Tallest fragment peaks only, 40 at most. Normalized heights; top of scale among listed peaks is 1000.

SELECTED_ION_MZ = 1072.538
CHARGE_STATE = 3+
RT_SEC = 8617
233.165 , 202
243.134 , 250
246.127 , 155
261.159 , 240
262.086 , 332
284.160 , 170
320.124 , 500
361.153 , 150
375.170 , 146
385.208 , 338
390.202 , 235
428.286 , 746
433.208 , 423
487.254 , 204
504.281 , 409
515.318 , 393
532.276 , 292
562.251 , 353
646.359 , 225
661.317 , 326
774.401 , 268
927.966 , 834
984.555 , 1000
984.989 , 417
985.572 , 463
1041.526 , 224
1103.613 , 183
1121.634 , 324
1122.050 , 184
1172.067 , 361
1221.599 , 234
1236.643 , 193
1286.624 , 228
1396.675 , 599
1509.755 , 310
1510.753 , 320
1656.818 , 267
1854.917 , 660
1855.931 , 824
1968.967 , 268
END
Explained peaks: {"y4": 428.286, "y5 +S": 515.318, "y6 +M": 646.359, "y9 +PQI": 984.555, "y11 +DH": 1236.643, "y12 +C(cam)": 1396.675, "y13 +I": 1509.755, "y14 +F": 1656.818, "y16 +PT": 1854.917, "y16^2": 927.966, "y17 +N": 1968.967, "y17^2": 984.989, "y18^2 +I": 1041.526, "y20^2 +TC(cam)": 1172.067, "y21^2 +V": 1221.599, "b4": 385.208, "b5 +F": 532.276, "b7 +LE": 774.401, "y10-18": 1103.613, "a5": 504.281, "int. FL-28": 233.165, "int. LE": 243.134, "int. FL": 261.159, "int. TC(cam)": 262.086, "int. GDF": 320.124, "int. VTC(cam)": 361.153, "int. TC(cam)I": 375.170, "int. FLE": 390.202, "int. GDFL": 433.208, "y13 iso1": 1510.753, "y16 iso1": 1855.931}
First choice: LVGDFLEVTC(cam)INPTFIC(cam)DHPQIMSPLAK
Assignment confidence: firm, 99%
Matched intensity: 83%; Bonds covered: 15 of 27; Stretches of unproven order: L1-D4, L6-E7, T9-C10, P13-T14, D18-H19, P20-I22, P25-K28

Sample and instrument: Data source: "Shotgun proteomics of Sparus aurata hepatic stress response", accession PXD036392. Derived from Sparus aurata. Sample conditions: material: liver; trial: net handling; time: 45 days. Digestion protease: trypsin. Acquisition instrument: Q Exactive.